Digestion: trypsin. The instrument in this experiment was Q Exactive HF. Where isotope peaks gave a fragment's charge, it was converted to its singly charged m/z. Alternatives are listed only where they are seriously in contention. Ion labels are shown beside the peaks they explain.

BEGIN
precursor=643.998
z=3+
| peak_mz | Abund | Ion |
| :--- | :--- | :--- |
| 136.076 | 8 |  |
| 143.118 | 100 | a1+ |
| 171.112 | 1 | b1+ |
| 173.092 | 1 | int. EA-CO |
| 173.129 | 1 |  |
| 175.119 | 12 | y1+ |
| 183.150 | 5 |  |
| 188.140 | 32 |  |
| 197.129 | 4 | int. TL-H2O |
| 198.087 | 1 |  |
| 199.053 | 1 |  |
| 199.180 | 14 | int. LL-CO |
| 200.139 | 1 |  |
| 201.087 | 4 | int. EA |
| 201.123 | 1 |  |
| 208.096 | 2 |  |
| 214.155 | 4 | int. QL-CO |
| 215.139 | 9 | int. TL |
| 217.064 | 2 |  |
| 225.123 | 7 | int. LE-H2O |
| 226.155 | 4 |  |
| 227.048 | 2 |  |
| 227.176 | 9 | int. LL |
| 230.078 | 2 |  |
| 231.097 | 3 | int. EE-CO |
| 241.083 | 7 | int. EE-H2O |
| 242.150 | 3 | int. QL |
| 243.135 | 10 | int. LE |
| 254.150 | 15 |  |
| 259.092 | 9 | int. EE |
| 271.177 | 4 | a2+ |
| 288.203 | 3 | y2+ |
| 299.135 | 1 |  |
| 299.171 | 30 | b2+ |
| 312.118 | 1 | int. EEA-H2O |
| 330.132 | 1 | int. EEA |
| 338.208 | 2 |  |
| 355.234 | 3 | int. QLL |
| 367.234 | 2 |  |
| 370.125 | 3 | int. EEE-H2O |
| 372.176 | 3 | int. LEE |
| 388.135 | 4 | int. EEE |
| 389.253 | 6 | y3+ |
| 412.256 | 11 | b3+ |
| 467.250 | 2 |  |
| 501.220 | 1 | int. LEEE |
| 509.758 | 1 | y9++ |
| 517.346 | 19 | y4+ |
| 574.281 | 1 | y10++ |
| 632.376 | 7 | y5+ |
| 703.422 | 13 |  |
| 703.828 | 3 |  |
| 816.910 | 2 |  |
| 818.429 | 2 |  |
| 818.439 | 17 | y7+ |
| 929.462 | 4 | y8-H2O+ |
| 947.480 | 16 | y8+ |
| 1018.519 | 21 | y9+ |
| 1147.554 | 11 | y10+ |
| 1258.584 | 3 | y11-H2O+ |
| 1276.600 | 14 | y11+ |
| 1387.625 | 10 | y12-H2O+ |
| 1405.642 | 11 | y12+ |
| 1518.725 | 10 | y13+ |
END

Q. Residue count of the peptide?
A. Residues: 16.

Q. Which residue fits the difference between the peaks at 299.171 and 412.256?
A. gap=113.085; residue=leucine or isoleucine (L/I); residue mass=113.084

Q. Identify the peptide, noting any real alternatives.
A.
1. [Carbamidomethyl]-LQLLEEEAEDADKTLR (0.90)

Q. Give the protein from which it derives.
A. Tropomyosin (BJF96_g1428, A0A2J8D5W4), residues 88 to 103.

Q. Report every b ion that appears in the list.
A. b1, b2 and b3.

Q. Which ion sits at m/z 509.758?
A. The peak at m/z 509.758 belongs to y9++, i.e. the last 9 residues (AEDADKTLR), charge 2+.